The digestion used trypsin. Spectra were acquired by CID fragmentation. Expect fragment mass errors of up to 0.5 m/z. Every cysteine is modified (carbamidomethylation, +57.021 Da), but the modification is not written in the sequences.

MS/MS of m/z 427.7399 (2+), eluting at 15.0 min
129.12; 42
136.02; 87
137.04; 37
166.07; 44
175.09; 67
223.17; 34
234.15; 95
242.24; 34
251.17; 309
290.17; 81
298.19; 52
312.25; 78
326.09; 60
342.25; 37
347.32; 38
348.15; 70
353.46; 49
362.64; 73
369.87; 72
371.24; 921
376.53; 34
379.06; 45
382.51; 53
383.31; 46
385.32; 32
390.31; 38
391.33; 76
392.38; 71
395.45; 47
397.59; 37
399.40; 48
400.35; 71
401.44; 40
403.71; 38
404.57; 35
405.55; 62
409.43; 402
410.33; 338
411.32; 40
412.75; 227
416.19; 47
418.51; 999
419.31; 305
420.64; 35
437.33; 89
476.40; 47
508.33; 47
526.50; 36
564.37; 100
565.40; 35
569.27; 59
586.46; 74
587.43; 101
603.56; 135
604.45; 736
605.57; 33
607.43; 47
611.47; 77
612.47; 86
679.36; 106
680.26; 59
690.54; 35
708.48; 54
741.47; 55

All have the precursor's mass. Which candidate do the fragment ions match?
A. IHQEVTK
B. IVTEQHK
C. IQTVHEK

A: IHQEVTK. Matches (b and y ions) = 10 for A, 3 for B and 6 for C.

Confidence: 0.99
Fragment annotation: y3 at 347.32; y4 at 476.40; y5 at 604.45; y6 at 741.47; y6++ at 371.24; b2 at 251.17; b3 at 379.06; b4 at 508.33; b5 at 607.43; b6 at 708.48; y1-H2O at 129.12; y5-NH3 at 587.43; b2-NH3 at 234.15; a2 at 223.17; precursor-H2O++ at 418.51; y5 M+1 at 605.57